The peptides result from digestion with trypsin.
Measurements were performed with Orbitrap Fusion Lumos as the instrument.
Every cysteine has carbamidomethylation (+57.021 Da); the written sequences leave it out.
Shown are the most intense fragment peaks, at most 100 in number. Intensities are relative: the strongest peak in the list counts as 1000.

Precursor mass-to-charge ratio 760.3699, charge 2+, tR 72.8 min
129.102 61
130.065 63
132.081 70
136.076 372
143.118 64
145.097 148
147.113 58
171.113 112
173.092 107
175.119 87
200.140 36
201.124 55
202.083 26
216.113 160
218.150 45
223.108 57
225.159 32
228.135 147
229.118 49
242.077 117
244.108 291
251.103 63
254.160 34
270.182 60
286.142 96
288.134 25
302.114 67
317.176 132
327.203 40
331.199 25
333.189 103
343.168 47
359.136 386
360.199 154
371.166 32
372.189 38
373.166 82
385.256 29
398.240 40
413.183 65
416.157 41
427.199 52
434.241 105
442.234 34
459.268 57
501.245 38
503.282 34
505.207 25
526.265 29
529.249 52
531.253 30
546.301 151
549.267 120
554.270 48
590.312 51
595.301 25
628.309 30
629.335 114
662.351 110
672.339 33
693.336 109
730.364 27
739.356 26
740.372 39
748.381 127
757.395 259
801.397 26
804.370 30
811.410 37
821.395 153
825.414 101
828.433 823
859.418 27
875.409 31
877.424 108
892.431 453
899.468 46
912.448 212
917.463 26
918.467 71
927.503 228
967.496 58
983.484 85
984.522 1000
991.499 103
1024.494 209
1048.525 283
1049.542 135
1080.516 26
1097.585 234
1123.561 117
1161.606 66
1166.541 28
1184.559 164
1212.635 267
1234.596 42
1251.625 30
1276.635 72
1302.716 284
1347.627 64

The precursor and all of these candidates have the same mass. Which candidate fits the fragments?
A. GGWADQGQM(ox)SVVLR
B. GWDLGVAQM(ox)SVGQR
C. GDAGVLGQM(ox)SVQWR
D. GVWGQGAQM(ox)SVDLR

Best fit: B
Match counts for b and y ions: 1 for A, 14 for B, 2 for C and 1 for D.

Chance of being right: 99%
Marked peaks: {"y1": 175.119, "y3": 360.199, "y4": 459.268, "y5": 546.301, "y6": 693.336, "y7": 821.395, "y8": 892.431, "y9": 991.499, "y10": 1048.525, "y11": 1161.606, "y12": 1276.635, "b2": 244.108, "b3": 359.136, "b6": 628.309, "y6-CH4SO": 629.335, "y7-CH4SO": 757.395, "y7-NH3": 804.370, "y8-CH4SO": 828.433, "y8-NH3": 875.409, "y9-CH4SO": 927.503, "y10-CH4SO": 984.522, "y12-CH4SO": 1212.635, "a2": 216.113, "int GVA": 228.135, "int DLG": 286.142, "int SVGQ": 372.189}
Looks chimeric with: AVVQVFEGTSGIDAK, 2+, precursor 760.90. Ions: y1 147.113, b2 171.113, y2 218.150, b3 270.182, b4 398.240, y5 503.282, y6 590.312, y8 748.381, y9 877.424, y10 1024.494, y11 1123.561, y12 1251.625